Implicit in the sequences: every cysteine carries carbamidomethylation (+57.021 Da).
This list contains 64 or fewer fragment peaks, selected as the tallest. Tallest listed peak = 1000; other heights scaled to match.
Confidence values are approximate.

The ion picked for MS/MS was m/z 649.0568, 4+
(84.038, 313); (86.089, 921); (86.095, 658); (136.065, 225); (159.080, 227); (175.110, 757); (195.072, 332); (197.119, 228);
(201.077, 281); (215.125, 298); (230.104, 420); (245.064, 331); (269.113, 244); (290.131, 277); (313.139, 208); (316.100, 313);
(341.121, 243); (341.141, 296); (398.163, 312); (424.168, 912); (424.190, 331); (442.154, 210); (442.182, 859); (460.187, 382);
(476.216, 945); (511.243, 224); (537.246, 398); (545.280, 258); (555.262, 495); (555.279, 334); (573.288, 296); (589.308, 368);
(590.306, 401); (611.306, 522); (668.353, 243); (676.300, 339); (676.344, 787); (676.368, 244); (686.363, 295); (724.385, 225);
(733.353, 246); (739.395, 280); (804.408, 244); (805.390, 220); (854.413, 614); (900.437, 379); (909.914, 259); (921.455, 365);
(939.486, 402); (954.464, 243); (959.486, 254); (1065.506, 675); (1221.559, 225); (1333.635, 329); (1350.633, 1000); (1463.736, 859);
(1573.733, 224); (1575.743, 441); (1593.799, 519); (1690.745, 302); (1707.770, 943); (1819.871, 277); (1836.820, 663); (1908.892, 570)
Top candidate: ETQTLIAEDELERFNQSLWDR [99%]
Modifications: none
Molecular formula: C112H173N31O40
Theoretical neutral mass: 2592.2456 Da
Mass error: -18.3 ppm
Matched intensity: 42%
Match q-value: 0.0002
Fragment assignments:
(84.038, 313) (unassigned); (86.089, 921) (unassigned); (86.095, 658) (imm L/I); (136.065, 225) (unassigned); (159.080, 227) (unassigned); (175.110, 757) (unassigned); (195.072, 332) (unassigned); (197.119, 228) (unassigned);
(201.077, 281) (unassigned); (215.125, 298) (unassigned); (230.104, 420) (y3-NH3++); (245.064, 331) (unassigned); (269.113, 244) (unassigned); (290.131, 277) (unassigned); (313.139, 208) (unassigned); (316.100, 313) (unassigned);
(341.121, 243) (unassigned); (341.141, 296) (b3-H2O); (398.163, 312) (unassigned); (424.168, 912) (unassigned); (424.190, 331) (unassigned); (442.154, 210) (unassigned); (442.182, 859) (unassigned); (460.187, 382) (unassigned);
(476.216, 945) (y3); (511.243, 224) (unassigned); (537.246, 398) (unassigned); (545.280, 258) (unassigned); (555.262, 495) (unassigned); (555.279, 334) (b5-H2O); (573.288, 296) (b5); (589.308, 368) (y4);
(590.306, 401) (unassigned); (611.306, 522) (y9++); (668.353, 243) (b6-H2O); (676.300, 339) (unassigned); (676.344, 787) (y5); (676.368, 244) (unassigned); (686.363, 295) (b6); (724.385, 225) (unassigned);
(733.353, 246) (unassigned); (739.395, 280) (b7-H2O); (804.408, 244) (y6); (805.390, 220) (unassigned); (854.413, 614) (y13++); (900.437, 379) (y7-H2O); (909.914, 259) (y14-H2O++); (921.455, 365) (unassigned);
(939.486, 402) (unassigned); (954.464, 243) (y15++); (959.486, 254) (unassigned); (1065.506, 675) (y8); (1221.559, 225) (unassigned); (1333.635, 329) (y10-NH3); (1350.633, 1000) (y10); (1463.736, 859) (y11);
(1573.733, 224) (unassigned); (1575.743, 441) (y12-NH3); (1593.799, 519) (unassigned); (1690.745, 302) (unassigned); (1707.770, 943) (unassigned); (1819.871, 277) (unassigned); (1836.820, 663) (y14); (1908.892, 570) (unassigned)

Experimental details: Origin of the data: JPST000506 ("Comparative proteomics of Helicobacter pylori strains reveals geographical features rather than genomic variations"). Sample details: organism: Helicobacter pylori. The digestion used trypsin.